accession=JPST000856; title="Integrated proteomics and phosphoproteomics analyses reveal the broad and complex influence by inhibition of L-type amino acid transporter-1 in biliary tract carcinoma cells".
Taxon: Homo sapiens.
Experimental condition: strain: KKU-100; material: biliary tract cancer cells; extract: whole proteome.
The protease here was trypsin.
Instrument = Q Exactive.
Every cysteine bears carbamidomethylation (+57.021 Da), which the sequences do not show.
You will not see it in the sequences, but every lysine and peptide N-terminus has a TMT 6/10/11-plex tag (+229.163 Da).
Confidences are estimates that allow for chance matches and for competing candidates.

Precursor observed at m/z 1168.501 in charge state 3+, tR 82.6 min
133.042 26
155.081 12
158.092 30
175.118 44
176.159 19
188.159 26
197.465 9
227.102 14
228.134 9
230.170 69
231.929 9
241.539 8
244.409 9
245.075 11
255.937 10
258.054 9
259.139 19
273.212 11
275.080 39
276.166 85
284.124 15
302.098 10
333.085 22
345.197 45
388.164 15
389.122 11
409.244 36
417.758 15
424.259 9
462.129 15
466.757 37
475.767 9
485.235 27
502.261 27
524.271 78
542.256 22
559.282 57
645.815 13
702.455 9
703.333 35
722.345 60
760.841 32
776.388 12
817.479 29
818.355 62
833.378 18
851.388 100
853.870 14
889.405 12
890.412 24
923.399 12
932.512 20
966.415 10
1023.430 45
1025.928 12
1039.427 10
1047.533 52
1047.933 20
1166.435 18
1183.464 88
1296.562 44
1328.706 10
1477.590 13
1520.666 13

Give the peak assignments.
175.118 -> y1 | 276.166 -> y2 | 502.261 -> y4 | 559.282 -> y5 | 722.345 -> y6 | 851.388 -> y7 | 966.415 -> y8 | 1023.430 -> y9 | 1183.464 -> y10 | 1296.562 -> y11 | 345.197 -> b1 | 702.455 -> b2 | 817.479 -> b3 | 409.244 -> b3^2+ | 932.512 -> b4 | 466.757 -> b4^2+ | 1047.533 -> b5 | 524.271 -> b5^2+ | 645.815 -> b8^2+ | 703.333 -> b9^2+ | 1520.666 -> b10 | 760.841 -> b10^2+ | 818.355 -> b11^2+ | 853.870 -> b12^2+ | 1047.933 -> b15^2+ | 158.092 -> y1-NH3 | 259.139 -> y2-NH3 | 485.235 -> y4-NH3 | 542.256 -> y5-NH3 | 833.378 -> y7-H2O | 1166.435 -> y10-NH3 | 1039.427 -> b15-NH3^2+ | 155.081 -> int GP | 227.102 -> int PE | 228.134 -> int NL | 245.075 -> int ED | 275.080 -> int NC | 284.124 -> int GPE | 302.098 -> int GED | 333.085 -> int CGD | 388.164 -> int CNL | 389.122 -> int NCN | 462.129 -> int CGDE | 133.042 -> immonium C(cam) | 230.170 -> whole tag

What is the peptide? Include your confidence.
- DKDDDGGEDDDANCNLICGDEYGPETR | confident, 99%

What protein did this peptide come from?
ATP-dependent RNA helicase A (DHX9, Q08211), residues 595 to 621.